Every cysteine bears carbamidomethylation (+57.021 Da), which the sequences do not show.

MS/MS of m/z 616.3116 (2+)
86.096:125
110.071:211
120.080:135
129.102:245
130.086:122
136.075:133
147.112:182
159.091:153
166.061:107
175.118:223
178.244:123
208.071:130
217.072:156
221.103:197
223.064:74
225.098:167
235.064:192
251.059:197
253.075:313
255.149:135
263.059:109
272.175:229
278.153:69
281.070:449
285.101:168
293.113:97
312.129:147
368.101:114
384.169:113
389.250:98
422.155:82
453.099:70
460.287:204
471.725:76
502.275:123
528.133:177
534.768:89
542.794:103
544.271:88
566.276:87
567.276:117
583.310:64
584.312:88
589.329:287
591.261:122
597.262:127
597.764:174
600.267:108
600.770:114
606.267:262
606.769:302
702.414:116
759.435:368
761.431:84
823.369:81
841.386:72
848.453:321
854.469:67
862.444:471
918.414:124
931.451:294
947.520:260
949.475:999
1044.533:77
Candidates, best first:
- M[Oxidation]HVSIEQLMK - secure
Molecular formula: C52H90N14O16S2
Mass error: -1.2 ppm
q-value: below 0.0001
Measured neutral mass: 1230.609 Da
Order taken from the database: S4-Q7
Fragment matches: 848.453 (y7), 947.520 (y8), 129.102 (y1-H2O), 110.071 (imm(H)), 221.103 (b2-CH4SO), 147.112 (y1), 285.101 (b2), 86.096 (imm(L/I)), 130.086 (y1-NH3), 384.169 (b3), 542.794 (y9++), 584.312 (parent-CH4SO++), 566.276 (b5-H2O), 823.369 (b7-H2O), 841.386 (b7), 278.153 (y2)

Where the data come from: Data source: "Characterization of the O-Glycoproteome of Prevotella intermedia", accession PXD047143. This one is from Prevotella intermedia ATCC 25611 = DSM 20706. Prevotella intermedia was fractionated into membrane, soluble, detergent-extracted inner membrane and outer membrane vesicle samples to characterise its O-glycoproteome. Some membrane and vesicle samples were partially deglycosylated with trifluoromethanesulfonic acid. Proteins were separated by SDS-PAGE into 12 gel segments, digested and analysed by LC-MS/MS. Sample details: strain: ATCC 25611. The digesting enzyme was trypsin. Instrument | Orbitrap Fusion Lumos.